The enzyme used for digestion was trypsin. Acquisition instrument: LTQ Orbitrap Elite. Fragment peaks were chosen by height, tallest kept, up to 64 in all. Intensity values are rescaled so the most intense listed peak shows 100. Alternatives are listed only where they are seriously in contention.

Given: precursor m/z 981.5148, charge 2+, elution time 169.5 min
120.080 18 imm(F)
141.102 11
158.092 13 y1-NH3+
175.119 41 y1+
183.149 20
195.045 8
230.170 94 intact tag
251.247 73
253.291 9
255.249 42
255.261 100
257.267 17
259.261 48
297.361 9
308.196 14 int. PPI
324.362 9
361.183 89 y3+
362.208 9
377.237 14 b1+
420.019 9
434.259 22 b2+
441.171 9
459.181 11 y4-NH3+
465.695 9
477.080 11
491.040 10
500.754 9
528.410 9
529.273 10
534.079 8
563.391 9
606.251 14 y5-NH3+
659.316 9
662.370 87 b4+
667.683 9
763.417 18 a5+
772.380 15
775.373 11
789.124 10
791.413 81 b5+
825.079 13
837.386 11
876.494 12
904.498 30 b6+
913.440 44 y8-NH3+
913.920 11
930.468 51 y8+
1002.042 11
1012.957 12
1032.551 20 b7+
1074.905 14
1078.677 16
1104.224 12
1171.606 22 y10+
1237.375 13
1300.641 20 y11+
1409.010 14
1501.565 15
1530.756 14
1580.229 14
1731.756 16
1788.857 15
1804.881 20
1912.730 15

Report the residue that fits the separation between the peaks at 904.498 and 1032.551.
The gap comes to 128.053. The residue that fits is glutamine (Q), residue mass 128.059.

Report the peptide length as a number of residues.
The peptide has 15 residues.

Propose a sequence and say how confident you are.
(+229.16)-FGLDEIQPPIFN(+0.98)GER [0.99]

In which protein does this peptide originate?
Uncharacterized protein (MGAL_10B060048, A0A8B6ERI4), residues 51 to 65 (shared; other genes: 1).

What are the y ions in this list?
y1, y3, y8, y10 and y11.